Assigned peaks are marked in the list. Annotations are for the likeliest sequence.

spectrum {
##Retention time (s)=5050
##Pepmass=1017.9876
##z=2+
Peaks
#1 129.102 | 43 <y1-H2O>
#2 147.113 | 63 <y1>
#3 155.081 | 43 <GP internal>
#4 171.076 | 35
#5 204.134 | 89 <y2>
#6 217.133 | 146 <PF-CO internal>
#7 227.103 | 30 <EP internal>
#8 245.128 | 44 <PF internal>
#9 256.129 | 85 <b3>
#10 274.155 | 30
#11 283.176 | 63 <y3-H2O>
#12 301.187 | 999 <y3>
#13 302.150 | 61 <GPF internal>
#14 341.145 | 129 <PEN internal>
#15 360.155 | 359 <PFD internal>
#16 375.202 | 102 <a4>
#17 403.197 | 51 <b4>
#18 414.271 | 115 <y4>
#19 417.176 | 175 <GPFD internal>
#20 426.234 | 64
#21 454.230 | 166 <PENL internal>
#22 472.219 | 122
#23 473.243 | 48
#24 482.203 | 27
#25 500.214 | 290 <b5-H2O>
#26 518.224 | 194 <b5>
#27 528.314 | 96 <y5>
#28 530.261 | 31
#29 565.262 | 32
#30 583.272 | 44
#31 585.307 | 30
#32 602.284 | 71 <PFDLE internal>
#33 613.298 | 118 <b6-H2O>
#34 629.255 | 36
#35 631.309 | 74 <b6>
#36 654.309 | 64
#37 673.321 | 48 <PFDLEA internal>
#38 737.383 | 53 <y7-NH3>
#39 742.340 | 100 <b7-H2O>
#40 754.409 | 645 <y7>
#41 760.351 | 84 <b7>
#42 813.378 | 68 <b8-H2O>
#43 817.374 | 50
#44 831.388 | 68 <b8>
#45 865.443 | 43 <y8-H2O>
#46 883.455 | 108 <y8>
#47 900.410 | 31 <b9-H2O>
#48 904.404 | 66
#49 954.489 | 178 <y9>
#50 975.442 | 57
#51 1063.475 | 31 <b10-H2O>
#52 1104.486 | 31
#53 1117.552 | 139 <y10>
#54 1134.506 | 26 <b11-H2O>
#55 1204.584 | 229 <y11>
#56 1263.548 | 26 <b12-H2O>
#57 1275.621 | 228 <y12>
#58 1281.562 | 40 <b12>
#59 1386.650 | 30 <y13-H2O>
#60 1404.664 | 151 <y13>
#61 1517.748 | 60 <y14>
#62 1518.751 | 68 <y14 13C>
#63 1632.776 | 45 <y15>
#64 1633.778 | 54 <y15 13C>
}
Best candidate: TGPFDLEASYAEPENLPGK
Estimated confidence: secure
Molecular formula: C91H135N21O32
Calculated mass: 2033.9582 Da
Share of listed intensity explained: 89%
Cleavages seen: 15 of 18
Neutral mass: 2033.961 Da

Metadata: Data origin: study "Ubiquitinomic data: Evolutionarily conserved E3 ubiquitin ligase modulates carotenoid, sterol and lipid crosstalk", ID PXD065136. Biological source: Phaffia rhodozyma. Sample conditions: strain: CBS 6938; material: cells; time: 12 h culture; extract: K-ε-GG ubiquitin remnant peptide enrichment. The protein sample was treated with trypsin for digestion. The instrument in this experiment was Q Exactive HF-X; ions were fragmented by HCD.